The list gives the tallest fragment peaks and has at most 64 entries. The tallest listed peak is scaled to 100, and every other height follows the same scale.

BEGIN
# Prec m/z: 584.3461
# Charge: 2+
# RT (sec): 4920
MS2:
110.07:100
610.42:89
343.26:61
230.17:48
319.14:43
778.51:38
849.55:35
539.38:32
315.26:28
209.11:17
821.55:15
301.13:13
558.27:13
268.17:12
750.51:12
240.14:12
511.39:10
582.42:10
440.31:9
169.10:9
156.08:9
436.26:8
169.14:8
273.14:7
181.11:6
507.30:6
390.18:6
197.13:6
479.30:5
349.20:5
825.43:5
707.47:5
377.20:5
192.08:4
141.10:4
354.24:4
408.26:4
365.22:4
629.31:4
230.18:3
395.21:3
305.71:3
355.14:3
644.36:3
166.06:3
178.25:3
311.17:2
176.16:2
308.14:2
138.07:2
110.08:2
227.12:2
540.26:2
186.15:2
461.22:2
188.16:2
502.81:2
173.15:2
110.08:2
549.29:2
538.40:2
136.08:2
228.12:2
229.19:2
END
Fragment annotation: 110.07 is H immonium; 136.08 is Y immonium; 141.10 is AP-CO internal; 169.10 is AP internal; 169.14 is PV-CO internal; 181.11 is AH-CO internal; 197.13 is PV internal; 209.11 is AH internal; 230.17 is cleaved tag; 240.14 is APA internal; 268.17 is PVA internal; 301.13 is y2-H2O; 311.17 is APAA internal; 315.26 is a1; 319.14 is y2; 343.26 is b1; 365.22 is PVAP internal; 377.20 is PAAH internal; 390.18 is y3; 436.26 is PVAPA internal; 440.31 is b2; 461.22 is y4; 507.30 is PVAPAA internal; 511.39 is a3; 539.38 is b3; 558.27 is y5; 582.42 is a4; 610.42 is b4; 629.31 is y6; 707.47 is b5; 750.51 is a6; 778.51 is b6; 821.55 is a7; 825.43 is y8; 849.55 is b7
Sequence: (+229.16)-LPVAPAAHY 99%
Molecular formula: C53[13C]4H87N12[15N]O13 | Monoisotopic mass: 1166.6651 Da | Mass error: +10.7 ppm | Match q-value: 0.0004 | From protein: L-aspartate oxidase (Dhaf_0157, B8FZE2) | Measured neutral mass: 1166.678 Da | Cleavage: one end was not made by the enzyme | Order not shown by the fragments: H8-Y9

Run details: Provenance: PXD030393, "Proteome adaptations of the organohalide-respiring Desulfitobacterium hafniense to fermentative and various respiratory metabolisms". Sample source (organism): Desulfitobacterium hafniense DCB-2. Conditions of this sample: strain: DCB-2; material: cells; extract: OFF-Gel peptide fraction; fraction: 10. The proteins underwent trypsin digestion. Fragmentation: HCD; instrument: Orbitrap Fusion Lumos.